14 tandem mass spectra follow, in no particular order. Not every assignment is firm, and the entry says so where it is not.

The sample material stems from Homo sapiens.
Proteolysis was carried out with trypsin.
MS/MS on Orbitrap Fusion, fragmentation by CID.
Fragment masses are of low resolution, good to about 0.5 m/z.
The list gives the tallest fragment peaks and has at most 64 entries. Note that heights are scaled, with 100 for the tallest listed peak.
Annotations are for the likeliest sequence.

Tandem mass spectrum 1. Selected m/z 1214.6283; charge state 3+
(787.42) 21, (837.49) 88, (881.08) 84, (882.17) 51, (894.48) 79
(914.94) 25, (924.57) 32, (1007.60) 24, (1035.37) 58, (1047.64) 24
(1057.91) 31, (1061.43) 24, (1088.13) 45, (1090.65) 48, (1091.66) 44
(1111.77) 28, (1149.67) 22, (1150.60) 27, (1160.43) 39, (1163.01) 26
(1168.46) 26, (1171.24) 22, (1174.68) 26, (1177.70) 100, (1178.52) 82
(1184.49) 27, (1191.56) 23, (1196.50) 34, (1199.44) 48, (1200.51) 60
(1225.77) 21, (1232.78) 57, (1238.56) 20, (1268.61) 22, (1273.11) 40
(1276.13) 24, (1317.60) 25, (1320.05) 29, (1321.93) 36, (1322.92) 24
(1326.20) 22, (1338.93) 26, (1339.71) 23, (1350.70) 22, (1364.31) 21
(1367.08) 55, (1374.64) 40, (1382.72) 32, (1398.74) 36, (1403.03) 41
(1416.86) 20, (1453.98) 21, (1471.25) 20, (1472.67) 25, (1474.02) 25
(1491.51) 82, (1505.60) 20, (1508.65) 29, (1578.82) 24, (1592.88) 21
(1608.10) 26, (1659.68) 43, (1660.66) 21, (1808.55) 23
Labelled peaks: 837.49 -> y5 | 924.57 -> y6 | 1508.65 -> y11 | 1184.49 -> y18^2+ | 1232.78 -> y19^2+ | 1317.60 -> y21^2+ | 1374.64 -> y22^2+ | 894.48 -> b5 | 1007.60 -> b6 | 1177.70 -> b8 | 1403.03 -> b22^2+ | 1149.67 -> a8 | 1178.52 -> b8 isotope
Assignment: (tmt)-IYLC(cam)DIGIPQQVFQEVGINYHSPFGC(cam)K(tmt) via the M+1 peak
Confidence: probable
Formula: C161[13C]8H256N38[15N]2O45S2

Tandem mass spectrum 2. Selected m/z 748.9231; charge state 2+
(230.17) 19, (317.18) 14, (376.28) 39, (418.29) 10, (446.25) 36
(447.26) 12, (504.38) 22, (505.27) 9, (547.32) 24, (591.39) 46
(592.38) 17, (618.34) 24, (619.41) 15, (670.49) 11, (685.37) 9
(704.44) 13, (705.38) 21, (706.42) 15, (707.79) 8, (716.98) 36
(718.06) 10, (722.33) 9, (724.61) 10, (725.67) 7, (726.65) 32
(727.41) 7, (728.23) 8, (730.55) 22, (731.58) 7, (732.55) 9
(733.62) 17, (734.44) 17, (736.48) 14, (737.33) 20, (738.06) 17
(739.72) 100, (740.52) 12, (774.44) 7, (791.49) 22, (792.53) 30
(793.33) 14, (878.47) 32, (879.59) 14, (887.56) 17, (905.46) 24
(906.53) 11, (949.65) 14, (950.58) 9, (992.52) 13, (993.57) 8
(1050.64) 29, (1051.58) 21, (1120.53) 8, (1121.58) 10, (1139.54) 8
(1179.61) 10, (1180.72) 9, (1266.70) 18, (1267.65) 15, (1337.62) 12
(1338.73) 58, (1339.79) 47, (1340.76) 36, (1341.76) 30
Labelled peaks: 376.28 -> y1 | 504.38 -> y2 | 591.39 -> y3 | 704.44 -> y4 | 791.49 -> y5 | 878.47 -> y6 | 949.65 -> y7 | 1050.64 -> y8 | 1179.61 -> y9 | 317.18 -> b1 | 446.25 -> b2 | 547.32 -> b3 | 618.34 -> b4 | 705.38 -> b5 | 792.53 -> b6 | 905.46 -> b7 | 992.52 -> b8 | 1120.53 -> b9 | 887.56 -> b7-H2O | 418.29 -> a2 | 739.72 -> p-H2O^2+ | 447.26 -> b2 isotope | 505.27 -> y2 isotope | 592.38 -> y3 isotope | 793.33 -> b6 isotope | 879.59 -> y6 isotope | 906.53 -> b7 isotope | 950.58 -> y7 isotope | 993.57 -> b8 isotope | 1051.58 -> y8 isotope | 1180.72 -> y9 isotope
Assignment: (tmt)-SETASSLSQK(tmt) via the M+1 peak
Confidence: confident
Formula: C57[13C]8H112N14[15N]2O23

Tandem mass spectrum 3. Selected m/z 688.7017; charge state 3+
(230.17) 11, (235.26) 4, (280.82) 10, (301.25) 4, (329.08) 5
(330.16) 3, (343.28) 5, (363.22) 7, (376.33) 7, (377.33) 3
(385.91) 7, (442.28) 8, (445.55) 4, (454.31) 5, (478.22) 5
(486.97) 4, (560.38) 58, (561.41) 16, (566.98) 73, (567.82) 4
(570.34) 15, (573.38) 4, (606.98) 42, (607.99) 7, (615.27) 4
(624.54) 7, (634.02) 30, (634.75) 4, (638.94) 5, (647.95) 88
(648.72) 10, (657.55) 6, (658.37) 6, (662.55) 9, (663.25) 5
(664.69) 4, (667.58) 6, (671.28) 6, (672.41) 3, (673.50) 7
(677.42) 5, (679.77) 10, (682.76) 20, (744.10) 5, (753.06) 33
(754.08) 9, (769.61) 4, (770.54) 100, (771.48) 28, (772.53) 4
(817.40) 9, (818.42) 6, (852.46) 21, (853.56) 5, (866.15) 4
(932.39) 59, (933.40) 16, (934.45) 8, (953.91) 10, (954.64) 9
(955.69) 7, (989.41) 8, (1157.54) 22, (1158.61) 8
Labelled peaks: 376.33 -> y1 | 560.38 -> y3 | 280.82 -> y3^2+ | 673.50 -> y4 | 770.54 -> y5 | 385.91 -> y5^2+ | 566.98 -> y9^2+ | 624.54 -> y10^2+ | 343.28 -> b1 | 817.40 -> b5 | 932.39 -> b6 | 989.41 -> b7 | 1157.54 -> b9 | 647.95 -> b10^2+ | 753.06 -> b12^2+ | 679.77 -> y11-H2O^2+ | 852.46 -> y14-H2O^2+ | 671.28 -> b4-NH3 | 570.34 -> b9-H2O^2+ | 682.76 -> p-H2O^3+ | 561.41 -> y3 isotope | 672.41 -> b4-NH3 isotope | 771.48 -> y5 isotope | 818.42 -> b5 isotope | 933.40 -> b6 isotope | 1158.61 -> b9 isotope
Assignment: (tmt)-LQC(cam)GEN(deam)GPAHPLPSK(tmt)
Confidence: confident
Formula: C84[13C]8H148N22[15N]2O27S | Mass error: -2.1 ppm

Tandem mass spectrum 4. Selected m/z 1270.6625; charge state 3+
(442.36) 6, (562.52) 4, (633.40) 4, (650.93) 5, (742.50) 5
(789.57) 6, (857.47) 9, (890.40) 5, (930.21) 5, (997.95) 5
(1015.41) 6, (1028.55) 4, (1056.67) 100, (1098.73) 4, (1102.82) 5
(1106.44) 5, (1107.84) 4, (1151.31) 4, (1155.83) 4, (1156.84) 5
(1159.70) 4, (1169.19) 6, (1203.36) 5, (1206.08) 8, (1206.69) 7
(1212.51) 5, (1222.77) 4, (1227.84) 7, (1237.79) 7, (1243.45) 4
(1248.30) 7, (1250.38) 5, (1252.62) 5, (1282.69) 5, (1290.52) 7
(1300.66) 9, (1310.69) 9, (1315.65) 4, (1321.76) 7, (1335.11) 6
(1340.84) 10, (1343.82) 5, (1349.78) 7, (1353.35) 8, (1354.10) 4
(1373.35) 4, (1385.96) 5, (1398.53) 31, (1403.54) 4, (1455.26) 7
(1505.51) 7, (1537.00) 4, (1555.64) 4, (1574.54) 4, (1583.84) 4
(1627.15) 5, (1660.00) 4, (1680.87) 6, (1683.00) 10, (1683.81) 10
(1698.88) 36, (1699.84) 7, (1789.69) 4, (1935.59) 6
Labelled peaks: 562.52 -> y3 | 789.57 -> y6 | 890.40 -> y7 | 1300.66 -> y11 | 650.93 -> y11^2+ | 930.21 -> y17^2+ | 1056.67 -> y20^2+ | 1156.84 -> y22^2+ | 1206.08 -> y23^2+ | 1349.78 -> y26^2+ | 1398.53 -> y27^2+ | 1505.51 -> y29^2+ | 1015.41 -> b10 | 1698.88 -> b17 | 1155.83 -> b24^2+ | 1282.69 -> y11-H2O | 1340.84 -> y26-H2O^2+ | 1252.62 -> b13-H2O | 1699.84 -> b17 isotope
Assignment: GEETGIDVTLPTGEVTVPGVSGDVSLPEIATGGLEGK(tmt)
Confidence: probable
Formula: C162[13C]4H274N39[15N]O61 | Mass error: -0.4 ppm

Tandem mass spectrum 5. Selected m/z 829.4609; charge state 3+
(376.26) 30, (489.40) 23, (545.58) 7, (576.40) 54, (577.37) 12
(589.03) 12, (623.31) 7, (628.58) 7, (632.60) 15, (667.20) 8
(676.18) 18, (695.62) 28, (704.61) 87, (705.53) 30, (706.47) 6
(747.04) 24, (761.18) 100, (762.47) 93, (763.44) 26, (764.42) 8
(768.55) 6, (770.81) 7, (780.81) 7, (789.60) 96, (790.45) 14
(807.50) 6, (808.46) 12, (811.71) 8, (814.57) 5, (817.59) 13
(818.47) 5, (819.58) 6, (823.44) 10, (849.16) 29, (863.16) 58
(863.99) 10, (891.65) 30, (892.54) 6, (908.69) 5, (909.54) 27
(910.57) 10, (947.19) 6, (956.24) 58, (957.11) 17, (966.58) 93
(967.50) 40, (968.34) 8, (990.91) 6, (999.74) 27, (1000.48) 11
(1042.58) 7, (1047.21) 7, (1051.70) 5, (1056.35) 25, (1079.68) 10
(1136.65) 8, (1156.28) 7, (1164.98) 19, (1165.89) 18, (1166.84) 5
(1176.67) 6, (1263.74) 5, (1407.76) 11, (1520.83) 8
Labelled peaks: 376.26 -> y1 | 489.40 -> y2 | 576.40 -> y3 | 762.47 -> y5 | 909.54 -> y6 | 966.58 -> y7 | 1079.68 -> y8 | 1136.65 -> y9 | 1000.48 -> y18^2+ | 768.55 -> b5 | 545.58 -> b8^2+ | 1176.67 -> b9 | 589.03 -> b9^2+ | 1263.74 -> b10 | 632.60 -> b10^2+ | 676.18 -> b11^2+ | 1407.76 -> b12 | 704.61 -> b12^2+ | 1520.83 -> b13 | 761.18 -> b13^2+ | 789.60 -> b14^2+ | 863.16 -> b15^2+ | 891.65 -> b16^2+ | 956.24 -> b17^2+ | 999.74 -> b18^2+ | 1056.35 -> b19^2+ | 807.50 -> y14-H2O^2+ | 623.31 -> b10-H2O^2+ | 695.62 -> b12-H2O^2+ | 947.19 -> b17-H2O^2+ | 1047.21 -> b19-H2O^2+ | 823.44 -> p-H2O^3+ | 577.37 -> y3 isotope | 763.44 -> y5 isotope | 910.57 -> y6 isotope | 967.50 -> y7 isotope
Assignment: (tmt)-TRPAISSFSSSGIGFGESLK(tmt)
Confidence: confident
Formula: C105[13C]8H182N26[15N]2O34 | Mass error: +1.1 ppm

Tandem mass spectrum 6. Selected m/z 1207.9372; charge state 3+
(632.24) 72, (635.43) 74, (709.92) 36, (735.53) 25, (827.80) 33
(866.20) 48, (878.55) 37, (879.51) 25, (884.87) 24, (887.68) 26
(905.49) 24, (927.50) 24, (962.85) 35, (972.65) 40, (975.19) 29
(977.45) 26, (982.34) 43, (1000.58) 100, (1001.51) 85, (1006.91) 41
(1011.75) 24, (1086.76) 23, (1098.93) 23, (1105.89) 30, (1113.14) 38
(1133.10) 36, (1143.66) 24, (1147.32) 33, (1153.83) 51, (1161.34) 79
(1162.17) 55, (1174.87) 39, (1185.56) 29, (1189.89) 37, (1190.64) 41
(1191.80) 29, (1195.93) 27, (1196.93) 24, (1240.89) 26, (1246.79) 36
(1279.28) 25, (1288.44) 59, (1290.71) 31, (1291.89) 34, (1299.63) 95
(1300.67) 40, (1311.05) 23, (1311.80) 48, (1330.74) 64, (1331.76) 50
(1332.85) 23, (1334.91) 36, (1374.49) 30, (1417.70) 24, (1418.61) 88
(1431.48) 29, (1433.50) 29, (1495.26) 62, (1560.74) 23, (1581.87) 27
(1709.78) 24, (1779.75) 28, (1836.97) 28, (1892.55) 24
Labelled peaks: 635.43 -> y5 | 878.55 -> y7 | 977.45 -> y8 | 1330.74 -> y11 | 962.85 -> y17^2+ | 1006.91 -> y18^2+ | 1161.34 -> y21^2+ | 1311.05 -> y24^2+ | 632.24 -> b4 | 1000.58 -> b8 | 1299.63 -> b11 | 1011.75 -> b19-H2O^2+ | 1417.70 -> y12 or y26^2+ | 879.51 -> y7 isotope | 1300.67 -> b11 isotope | 1331.76 -> y11 isotope
Assignment: (tmt)-APYAPGTLPDSPPDSGSEAYSPQQVNEPHLLR via the M+2 peak
Confidence: likely
Other contenders: (tmt)-APYAPGTLPDSPPDSGSEAYSPQ(deam)QVNEPHLLR via the M+1 peak (unlikely); (tmt)-APYAPGTLPDSPPDSGSEAYSPQQ(deam)VNEPHLLR via the M+1 peak (unlikely)

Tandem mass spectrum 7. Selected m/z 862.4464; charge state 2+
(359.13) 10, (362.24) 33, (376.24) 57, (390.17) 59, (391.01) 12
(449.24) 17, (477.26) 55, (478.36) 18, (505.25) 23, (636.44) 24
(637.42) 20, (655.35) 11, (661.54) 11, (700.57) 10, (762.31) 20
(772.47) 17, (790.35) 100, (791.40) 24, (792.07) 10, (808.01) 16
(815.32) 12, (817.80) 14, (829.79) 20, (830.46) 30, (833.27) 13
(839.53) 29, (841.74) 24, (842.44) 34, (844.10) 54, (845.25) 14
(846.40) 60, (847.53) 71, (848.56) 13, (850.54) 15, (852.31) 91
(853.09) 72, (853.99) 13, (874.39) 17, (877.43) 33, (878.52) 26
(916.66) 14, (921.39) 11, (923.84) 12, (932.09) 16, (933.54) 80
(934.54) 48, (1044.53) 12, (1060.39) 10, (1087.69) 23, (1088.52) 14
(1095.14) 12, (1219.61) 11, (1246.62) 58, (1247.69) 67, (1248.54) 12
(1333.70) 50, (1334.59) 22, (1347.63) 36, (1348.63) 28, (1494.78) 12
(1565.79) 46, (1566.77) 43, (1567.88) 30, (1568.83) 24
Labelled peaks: 376.24 -> y1 | 505.25 -> y2 | 636.44 -> y3 | 846.40 -> y5 | 933.54 -> y6 | 1246.62 -> y9 | 1333.70 -> y10 | 390.17 -> b1 | 477.26 -> b2 | 790.35 -> b5 | 877.43 -> b6 | 1347.63 -> b10 | 1044.53 -> y7-H2O | 362.24 -> a1 | 449.24 -> a2 | 391.01 -> b1 isotope | 478.36 -> b2 isotope | 791.40 -> b5 isotope | 934.54 -> y6 isotope | 1334.59 -> y10 isotope | 1348.63 -> b10 isotope
Assignment: (tmt)-C(cam)SPSESPLMEK(tmt) via the M+1 peak
Confidence: confident
Formula: C67[13C]8H125N15[15N]2O24S2

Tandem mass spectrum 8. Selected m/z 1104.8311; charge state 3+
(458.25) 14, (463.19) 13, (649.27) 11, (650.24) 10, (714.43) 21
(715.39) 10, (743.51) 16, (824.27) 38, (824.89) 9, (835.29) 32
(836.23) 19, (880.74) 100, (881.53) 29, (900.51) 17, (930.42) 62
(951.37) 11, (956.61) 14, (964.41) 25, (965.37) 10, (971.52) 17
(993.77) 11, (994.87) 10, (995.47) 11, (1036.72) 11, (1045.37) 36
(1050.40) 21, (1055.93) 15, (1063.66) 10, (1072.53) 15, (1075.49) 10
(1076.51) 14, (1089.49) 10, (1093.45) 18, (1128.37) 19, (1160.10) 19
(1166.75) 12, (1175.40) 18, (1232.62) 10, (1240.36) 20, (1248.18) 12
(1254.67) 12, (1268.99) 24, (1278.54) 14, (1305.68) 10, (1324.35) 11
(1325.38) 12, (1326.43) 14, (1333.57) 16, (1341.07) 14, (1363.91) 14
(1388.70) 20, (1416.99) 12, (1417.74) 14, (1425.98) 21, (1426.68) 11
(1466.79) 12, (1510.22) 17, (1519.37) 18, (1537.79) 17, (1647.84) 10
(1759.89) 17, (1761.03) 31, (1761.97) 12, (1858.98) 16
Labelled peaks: 463.19 -> y4 | 649.27 -> y6 | 835.29 -> y8 | 964.41 -> y9 | 1093.45 -> y10 | 1325.38 -> y12 | 714.43 -> b5 | 900.51 -> b7 | 971.52 -> b8 | 1072.53 -> b9 | 1232.62 -> b10 | 1333.57 -> b11 | 824.27 -> b14^2+ | 1759.89 -> b15 | 880.74 -> b15^2+ | 1858.98 -> b16 | 930.42 -> b16^2+ | 1045.37 -> b18^2+ | 1175.40 -> b20^2+ | 1425.98 -> b25^2+ | 743.51 -> a6 | 1305.68 -> a11 | 715.39 -> b5 isotope | 836.23 -> y8 isotope | 965.37 -> y9 isotope
Assignment: (tmt)-AVNSLGEATC(cam)TAELIVETMEEGEGEGEEE
Confidence: confident
Formula: C132[13C]4H219N32[15N]O58S2 | Mass error: -1.0 ppm

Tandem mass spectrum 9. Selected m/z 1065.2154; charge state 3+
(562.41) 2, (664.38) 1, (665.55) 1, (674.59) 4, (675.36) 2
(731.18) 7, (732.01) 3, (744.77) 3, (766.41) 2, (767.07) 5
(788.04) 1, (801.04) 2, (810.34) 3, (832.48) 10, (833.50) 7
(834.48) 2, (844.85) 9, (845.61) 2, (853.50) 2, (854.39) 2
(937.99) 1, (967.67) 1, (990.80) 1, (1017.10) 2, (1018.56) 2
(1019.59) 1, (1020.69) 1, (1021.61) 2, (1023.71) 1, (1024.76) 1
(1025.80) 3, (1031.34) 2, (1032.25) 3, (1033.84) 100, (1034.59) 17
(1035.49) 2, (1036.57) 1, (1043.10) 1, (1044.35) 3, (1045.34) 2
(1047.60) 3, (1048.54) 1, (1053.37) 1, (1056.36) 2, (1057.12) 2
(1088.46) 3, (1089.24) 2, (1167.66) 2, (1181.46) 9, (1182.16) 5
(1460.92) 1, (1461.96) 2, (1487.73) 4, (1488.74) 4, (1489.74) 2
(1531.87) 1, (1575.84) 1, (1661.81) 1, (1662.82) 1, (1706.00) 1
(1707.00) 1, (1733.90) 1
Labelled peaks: 832.48 -> y5 | 1018.56 -> y6 | 1487.73 -> y10 | 731.18 -> b9^2+ | 766.41 -> b10^2+ | 810.34 -> b11^2+ | 853.50 -> b12^2+ | 1088.46 -> b16^2+ | 1181.46 -> b17^2+ | 801.04 -> b11-H2O^2+ | 844.85 -> b12-H2O^2+ or b12-NH3^2+ | 833.50 -> y5 isotope | 1019.59 -> y6 isotope | 1488.74 -> y10 isotope
Assignment: (tmt)-K(tmt)SPSEC(cam)SLIASSPEENWPAC(cam)QK(tmt) via the M+1 peak
Confidence: probable
Other contenders: (tmt)-K(tmt)SPSEC(cam)SLIASSPEEN(deam)WPAC(cam)QK(tmt) (unlikely)
Formula: C129[13C]12H225N32[15N]3O44S2

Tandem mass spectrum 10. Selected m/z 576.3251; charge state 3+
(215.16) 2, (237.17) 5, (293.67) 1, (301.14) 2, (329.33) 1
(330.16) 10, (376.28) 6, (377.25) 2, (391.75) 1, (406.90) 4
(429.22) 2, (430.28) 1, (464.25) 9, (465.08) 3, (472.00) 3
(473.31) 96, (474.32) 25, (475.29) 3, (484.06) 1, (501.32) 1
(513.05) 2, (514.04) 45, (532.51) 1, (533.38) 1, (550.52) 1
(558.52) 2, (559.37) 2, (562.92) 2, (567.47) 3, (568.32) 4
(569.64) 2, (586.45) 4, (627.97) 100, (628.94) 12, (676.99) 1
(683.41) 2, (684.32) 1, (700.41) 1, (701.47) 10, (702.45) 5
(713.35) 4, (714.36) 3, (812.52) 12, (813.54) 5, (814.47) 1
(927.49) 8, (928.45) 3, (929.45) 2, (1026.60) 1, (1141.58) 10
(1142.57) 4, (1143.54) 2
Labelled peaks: 376.28 -> y1 | 473.31 -> y2 | 237.17 -> y2^2+ | 586.45 -> y3 | 701.47 -> y4 | 713.35 -> b5 | 812.52 -> b6 | 406.90 -> b6^2+ | 927.49 -> b7 | 464.25 -> b7^2+ | 1026.60 -> b8 | 514.04 -> b8^2+ | 1141.58 -> b9 | 627.97 -> b10^2+ | 377.25 -> y1 isotope | 474.32 -> y2 isotope | 702.45 -> y4 isotope | 813.54 -> b6 isotope | 928.45 -> b7 isotope | 1142.57 -> b9 isotope
Assignment: (tmt)-AEGPEVDVN(deam)LPK(tmt)
Confidence: confident
Formula: C71[13C]8H129N15[15N]2O25 | Mass error: -1.2 ppm

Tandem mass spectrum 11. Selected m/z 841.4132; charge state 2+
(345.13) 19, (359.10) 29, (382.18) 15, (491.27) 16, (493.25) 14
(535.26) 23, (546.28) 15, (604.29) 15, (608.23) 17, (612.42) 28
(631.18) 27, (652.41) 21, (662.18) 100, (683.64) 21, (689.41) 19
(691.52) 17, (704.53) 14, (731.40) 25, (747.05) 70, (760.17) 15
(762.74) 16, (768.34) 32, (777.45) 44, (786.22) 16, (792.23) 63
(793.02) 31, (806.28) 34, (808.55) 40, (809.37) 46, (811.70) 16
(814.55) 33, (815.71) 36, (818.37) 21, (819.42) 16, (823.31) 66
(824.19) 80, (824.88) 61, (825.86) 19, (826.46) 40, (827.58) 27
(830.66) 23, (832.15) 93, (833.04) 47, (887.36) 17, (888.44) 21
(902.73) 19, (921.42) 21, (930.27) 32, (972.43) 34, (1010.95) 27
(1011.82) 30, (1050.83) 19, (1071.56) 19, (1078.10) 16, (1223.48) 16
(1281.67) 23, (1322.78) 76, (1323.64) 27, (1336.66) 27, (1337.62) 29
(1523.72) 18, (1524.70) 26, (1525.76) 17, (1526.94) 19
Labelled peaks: 535.26 -> y4 | 921.42 -> y8 | 1223.48 -> y12 | 612.42 -> y12^2+ | 1336.66 -> y13 | 345.13 -> b1 | 689.41 -> b5 | 760.17 -> b6 | 888.44 -> b7 | 1071.56 -> b9-H2O | 832.15 -> p-H2O^2+
Assignment: (tmt)-DLSGSAQNSGC(cam)LSR via the M+1 peak
Confidence: possible

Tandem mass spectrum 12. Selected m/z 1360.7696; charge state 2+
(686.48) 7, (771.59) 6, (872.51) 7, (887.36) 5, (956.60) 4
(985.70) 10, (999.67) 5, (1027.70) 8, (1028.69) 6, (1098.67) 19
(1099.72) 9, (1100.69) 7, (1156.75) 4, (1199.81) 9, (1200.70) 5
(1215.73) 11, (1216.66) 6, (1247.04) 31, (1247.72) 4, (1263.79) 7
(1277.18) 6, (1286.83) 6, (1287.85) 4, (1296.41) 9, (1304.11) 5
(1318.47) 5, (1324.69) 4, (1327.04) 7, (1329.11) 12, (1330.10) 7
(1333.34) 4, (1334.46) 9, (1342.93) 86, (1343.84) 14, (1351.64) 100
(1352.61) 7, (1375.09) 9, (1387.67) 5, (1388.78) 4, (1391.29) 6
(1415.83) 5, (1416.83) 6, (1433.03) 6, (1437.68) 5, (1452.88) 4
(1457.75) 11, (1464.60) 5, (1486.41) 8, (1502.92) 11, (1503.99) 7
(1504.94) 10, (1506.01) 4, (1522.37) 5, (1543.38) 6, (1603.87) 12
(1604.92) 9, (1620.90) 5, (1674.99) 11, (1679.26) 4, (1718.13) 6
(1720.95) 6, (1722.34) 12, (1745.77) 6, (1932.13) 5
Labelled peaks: 1263.79 -> y10 | 1504.94 -> y12 | 1720.95 -> y14 | 686.48 -> b4 | 999.67 -> b7 | 1215.73 -> b9 | 1329.11 -> b10 | 872.51 -> y6-NH3 | 1351.64 -> p-H2O^2+ | 1216.66 -> b9 isotope | 1330.10 -> b10 isotope | 1506.01 -> y12 isotope
Assignment: (tmt)-QQLSSLITDLQSSISNLSQAK(tmt) via the M+1 peak
Confidence: possible

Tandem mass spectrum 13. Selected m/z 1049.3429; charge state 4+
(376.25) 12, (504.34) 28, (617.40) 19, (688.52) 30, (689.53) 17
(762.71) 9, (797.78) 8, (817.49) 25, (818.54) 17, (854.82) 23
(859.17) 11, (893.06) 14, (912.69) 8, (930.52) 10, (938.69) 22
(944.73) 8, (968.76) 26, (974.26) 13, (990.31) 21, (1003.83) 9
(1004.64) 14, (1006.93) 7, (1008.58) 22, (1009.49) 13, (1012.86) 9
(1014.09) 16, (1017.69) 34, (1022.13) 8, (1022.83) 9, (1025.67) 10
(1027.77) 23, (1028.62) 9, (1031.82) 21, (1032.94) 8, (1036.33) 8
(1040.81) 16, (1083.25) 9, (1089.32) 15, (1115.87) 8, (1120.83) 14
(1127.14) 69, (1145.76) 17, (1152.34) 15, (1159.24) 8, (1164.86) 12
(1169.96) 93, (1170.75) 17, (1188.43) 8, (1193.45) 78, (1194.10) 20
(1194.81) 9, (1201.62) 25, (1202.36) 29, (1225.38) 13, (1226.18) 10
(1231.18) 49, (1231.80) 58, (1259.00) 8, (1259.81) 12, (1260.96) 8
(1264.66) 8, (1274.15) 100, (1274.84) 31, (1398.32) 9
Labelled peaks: 376.25 -> y1 | 504.34 -> y2 | 617.40 -> y3 | 688.52 -> y4 | 817.49 -> y5 | 930.52 -> y6 | 1145.76 -> y8 | 1274.84 -> y9 | 1025.67 -> y18^2+ | 944.73 -> b2 | 797.78 -> b8^2+ | 854.82 -> b9^2+ | 938.69 -> b11^2+ | 1152.34 -> b16^2+ | 1201.62 -> b17^2+ | 1017.69 -> b24^3+ | 1169.96 -> b28^3+ | 1231.18 -> b30^3+ | 1274.15 -> b31^3+ | 1193.45 -> b29^3+ or b17-NH3^2+ | 689.53 -> y4 isotope | 818.54 -> y5 isotope
Assignment: (tmt)-K(tmt)K(tmt)PTPIQLNPAPDGSAVN(deam)GTSSAETNLEALQK(tmt)
Confidence: likely
Other contenders: (tmt)-K(tmt)K(tmt)PTPIQLNPAPDGSAVNGTSSAETNLEALQK(tmt) via the M+1 peak (unlikely)

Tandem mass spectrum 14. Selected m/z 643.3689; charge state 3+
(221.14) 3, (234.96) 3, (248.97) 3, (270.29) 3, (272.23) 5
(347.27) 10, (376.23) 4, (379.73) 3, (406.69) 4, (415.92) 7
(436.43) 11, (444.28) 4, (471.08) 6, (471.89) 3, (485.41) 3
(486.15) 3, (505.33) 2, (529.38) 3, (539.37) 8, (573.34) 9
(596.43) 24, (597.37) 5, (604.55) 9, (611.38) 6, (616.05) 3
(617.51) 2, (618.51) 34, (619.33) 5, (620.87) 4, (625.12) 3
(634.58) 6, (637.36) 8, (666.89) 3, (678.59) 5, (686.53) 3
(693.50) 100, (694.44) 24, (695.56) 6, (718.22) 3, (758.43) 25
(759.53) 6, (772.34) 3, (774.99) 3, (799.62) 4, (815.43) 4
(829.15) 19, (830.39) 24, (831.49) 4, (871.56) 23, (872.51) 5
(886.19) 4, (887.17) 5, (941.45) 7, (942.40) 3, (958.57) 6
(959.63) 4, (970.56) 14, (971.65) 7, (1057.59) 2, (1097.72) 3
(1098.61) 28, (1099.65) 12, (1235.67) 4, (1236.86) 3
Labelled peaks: 272.23 -> y2 | 539.37 -> y5 | 596.43 -> y6 | 693.50 -> y7 | 347.27 -> y7^2+ | 830.39 -> y8 | 415.92 -> y8^2+ | 958.57 -> y9 | 1057.59 -> y10 | 529.38 -> y10^2+ | 678.59 -> y13^2+ | 799.62 -> y15^2+ | 444.28 -> b2 | 573.34 -> b3 | 758.43 -> b5 | 871.56 -> b6 | 436.43 -> b6^2+ | 970.56 -> b7 | 1098.61 -> b8 | 1235.67 -> b9 | 618.51 -> b9^2+ | 666.89 -> b10^2+ | 772.34 -> b13^2+ | 829.15 -> b14^2+ | 941.45 -> y9-NH3 | 637.36 -> p-H2O^3+ | 597.37 -> y6 isotope | 694.44 -> y7 isotope | 759.53 -> b5 isotope | 831.49 -> y8 isotope | 872.51 -> b6 isotope | 942.40 -> y9-NH3 isotope | 959.63 -> y9 isotope | 971.65 -> b7 isotope | 1099.65 -> b8 isotope | 1236.86 -> b9 isotope
Assignment: (tmt)-TLEGQLVQHPGPGIPR
Confidence: confident
Formula: C83[13C]4H143N24[15N]O24 | Mass error: +0.3 ppm